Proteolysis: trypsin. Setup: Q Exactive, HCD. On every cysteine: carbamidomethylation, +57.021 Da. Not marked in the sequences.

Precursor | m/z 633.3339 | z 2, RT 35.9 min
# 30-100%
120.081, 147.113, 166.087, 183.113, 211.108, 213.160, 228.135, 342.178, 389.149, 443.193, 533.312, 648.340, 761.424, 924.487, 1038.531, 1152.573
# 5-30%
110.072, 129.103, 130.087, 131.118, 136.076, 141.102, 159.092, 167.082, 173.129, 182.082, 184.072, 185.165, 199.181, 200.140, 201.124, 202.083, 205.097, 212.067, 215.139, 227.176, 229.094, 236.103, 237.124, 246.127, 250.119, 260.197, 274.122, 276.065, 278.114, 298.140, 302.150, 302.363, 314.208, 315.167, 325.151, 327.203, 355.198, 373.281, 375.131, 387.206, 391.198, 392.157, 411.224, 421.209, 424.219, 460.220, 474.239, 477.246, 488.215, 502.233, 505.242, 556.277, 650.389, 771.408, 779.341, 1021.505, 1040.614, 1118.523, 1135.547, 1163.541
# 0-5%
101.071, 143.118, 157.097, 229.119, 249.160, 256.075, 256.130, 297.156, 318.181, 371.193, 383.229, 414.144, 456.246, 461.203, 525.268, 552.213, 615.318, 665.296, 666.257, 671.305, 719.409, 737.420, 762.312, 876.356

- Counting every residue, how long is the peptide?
  Its length is 10 residues.

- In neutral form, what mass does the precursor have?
  (m/z − 1.00728) × 2 = 1264.653 Da.

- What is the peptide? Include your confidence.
  INNYIDCLIK
Probability correct: 99%

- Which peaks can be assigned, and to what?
    761.424 y6
  228.135 b2
  648.340 y5
  1038.531 y8
  924.487 y7
  533.312 y4
  147.113 y1
  1152.573 y9
  211.108 b2-NH3
  342.178 b3
  389.149 internal-IDC
  136.076 imm(Y)
  229.094 internal-NN
  260.197 y2
  250.119 internal-NY-CO
  200.140 a2
  1135.547 y9-NH3
  130.087 y1-NH3
  392.157 internal-NNY
  129.103 y1-H2O
  502.233 internal-IDCL
  325.151 b3-NH3
  1021.505 y8-NH3
  278.114 internal-NY
  373.281 y3
  505.242 b4
  199.181 internal-LI-CO
  276.065 internal-DC
  391.198 internal-NYI
  201.124 internal-ID-CO
  227.176 internal-LI
  488.215 b4-NH3
  477.246 a4
  246.127 internal-CL-CO
  274.122 internal-CL
  387.206 internal-CLI
  876.356 b7-NH3
  552.213 internal-YIDC
  229.119 internal-ID

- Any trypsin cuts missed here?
  Count: 0.